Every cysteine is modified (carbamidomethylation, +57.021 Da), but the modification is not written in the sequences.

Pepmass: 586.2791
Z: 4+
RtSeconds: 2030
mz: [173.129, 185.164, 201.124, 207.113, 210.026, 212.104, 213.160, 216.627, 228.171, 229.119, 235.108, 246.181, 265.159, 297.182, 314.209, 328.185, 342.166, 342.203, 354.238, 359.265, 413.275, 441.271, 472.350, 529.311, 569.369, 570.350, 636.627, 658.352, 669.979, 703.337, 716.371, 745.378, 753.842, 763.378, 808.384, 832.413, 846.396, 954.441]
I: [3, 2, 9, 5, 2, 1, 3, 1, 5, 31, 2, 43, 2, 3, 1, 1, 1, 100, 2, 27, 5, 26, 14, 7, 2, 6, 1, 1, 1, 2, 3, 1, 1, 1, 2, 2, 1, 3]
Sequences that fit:
#1 YATVSEGKGFECHLNCDKVK [good, 90%]
Modified residues: only the fixed ones; Chemical formula: C100H156N28O33S2; Calculated mass: 2341.0831 Da; Mass error: +1.8 ppm; Cleavages seen: 6 of 19; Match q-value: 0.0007; Protein match: Uncharacterized protein (Esi_0006_0077, D8LQF5); Neutral mass: 2341.087 Da
Matched peaks: 246.18 is y2 | 228.17 is y2-H2O | 207.11 is a2 | 954.44 is y16++ | 235.11 is b2 | 703.34 is y18+++ | 745.38 is y6-H2O | 846.40 is y14++ | 753.84 is y12++ | 636.63 is y16+++ | 763.38 is y6

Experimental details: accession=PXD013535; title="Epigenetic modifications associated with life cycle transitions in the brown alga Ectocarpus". The analysed material came from Ectocarpus siliculosus. The study surveys histone post-translational modifications in the brown alga Ectocarpus by mass spectrometry of gel-purified histones. It combines this census with ChIP-seq and RNA-seq of sporophyte and gametophyte generations to relate histone marks to generation-biased gene expression. The deposited runs are identification runs. Sample details: strain: Ec32; material: histones from isolated nuclei; extract: acid-extracted histones, SDS-PAGE gel band, protease digest. The proteins were cleaved with trypsin. Spectra from Q Exactive HF-X, fragmentation method HCD.